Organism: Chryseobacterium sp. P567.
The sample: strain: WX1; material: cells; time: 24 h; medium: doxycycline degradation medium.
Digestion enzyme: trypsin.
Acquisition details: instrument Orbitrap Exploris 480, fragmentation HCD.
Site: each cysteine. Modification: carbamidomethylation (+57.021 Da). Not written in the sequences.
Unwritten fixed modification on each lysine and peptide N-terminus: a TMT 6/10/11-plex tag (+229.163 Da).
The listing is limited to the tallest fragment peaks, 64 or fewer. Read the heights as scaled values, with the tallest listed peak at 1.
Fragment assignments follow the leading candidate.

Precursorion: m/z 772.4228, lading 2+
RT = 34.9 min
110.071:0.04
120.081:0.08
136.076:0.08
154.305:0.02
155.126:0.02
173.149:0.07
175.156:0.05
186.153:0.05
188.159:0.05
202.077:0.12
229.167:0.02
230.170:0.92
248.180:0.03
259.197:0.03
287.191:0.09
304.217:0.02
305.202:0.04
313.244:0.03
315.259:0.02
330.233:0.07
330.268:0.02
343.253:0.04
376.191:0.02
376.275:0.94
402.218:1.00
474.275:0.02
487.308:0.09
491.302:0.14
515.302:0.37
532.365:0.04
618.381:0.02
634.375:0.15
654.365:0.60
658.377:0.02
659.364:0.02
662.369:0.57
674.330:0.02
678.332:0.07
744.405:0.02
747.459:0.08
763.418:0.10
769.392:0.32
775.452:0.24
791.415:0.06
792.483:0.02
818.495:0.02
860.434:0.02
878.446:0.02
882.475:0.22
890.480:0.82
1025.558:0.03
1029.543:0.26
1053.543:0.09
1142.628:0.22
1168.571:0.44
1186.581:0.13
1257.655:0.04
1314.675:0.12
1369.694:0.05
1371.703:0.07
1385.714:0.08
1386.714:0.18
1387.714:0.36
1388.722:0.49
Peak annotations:
  376.275 y1 +K
  491.302 y2 +D
  654.365 y3 +Y
  769.392 y4 +D
  882.475 y5 +I
  1029.543 y6 +F
  1142.628 y7 +I
  1257.655 y8 +D
  287.191 b1 +G
  402.218 b2 +D
  515.302 b3 +I
  662.369 b4 +F
  775.452 b5 +I
  890.480 b6 +D
  1053.543 b7 +Y
  1168.571 b8 +D
  474.275 y2-NH3
  376.191 y4-H2O^2
  259.197 a1
  487.308 a3
  634.375 a4
  747.459 a5
  763.418 p-H2O^2
  120.081 imm F
  136.076 imm Y
  230.170 cleaved tag
Candidates:
* GDIFIDYDK (confident, 99%)
Mods: only the fixed ones
Theoretical neutral mass: 1542.8336 Da
Explained intensity: 75%
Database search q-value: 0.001
Precursor neutral mass: 1542.831 Da